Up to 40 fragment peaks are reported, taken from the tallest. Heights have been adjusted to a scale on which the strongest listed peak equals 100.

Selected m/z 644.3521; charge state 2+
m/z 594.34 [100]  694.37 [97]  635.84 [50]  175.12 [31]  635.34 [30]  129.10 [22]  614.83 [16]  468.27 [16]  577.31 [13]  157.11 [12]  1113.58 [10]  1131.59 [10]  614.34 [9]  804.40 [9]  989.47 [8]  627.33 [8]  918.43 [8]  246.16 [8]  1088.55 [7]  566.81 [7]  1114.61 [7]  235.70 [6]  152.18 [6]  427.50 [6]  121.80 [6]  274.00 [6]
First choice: RPKPDPEGVHR
Confidence in the match: 90%
Chemical formula: C55H90N20O16
Calculated monoisotopic mass: 1286.6844 Da
Explained intensity: 73%
Bonds covered: 4 of 10
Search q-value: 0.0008
Source protein: phosphoglycolate phosphatase (C3Y92_10445, A0A4V0YQV5)
Order not fixed by the main ion series: P2-D5, P6-E7, G8-H10
Interpreted peaks: y1-H2O = 157.11, y1 = 175.12, y4 = 468.27, b5-NH3 = 577.31, b5 = 594.34, parent-H2O^2 = 635.34, parent-NH3^2 = 635.84, y6 = 694.37, b10 = 1113.58, y10 = 1131.59

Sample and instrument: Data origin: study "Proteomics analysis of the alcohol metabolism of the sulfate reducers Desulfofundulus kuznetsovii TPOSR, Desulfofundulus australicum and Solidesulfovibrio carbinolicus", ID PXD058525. Experimental condition: material: cells; genotype: wild type; treatment: electron donor: methanol; dose: 20 mM; medium: sulfate basal medium with cobalt and vitamin B12; time: mid-exponential phase. The protein sample was treated with trypsin for digestion. Run on Orbitrap Exploris 480, fragmented with HCD.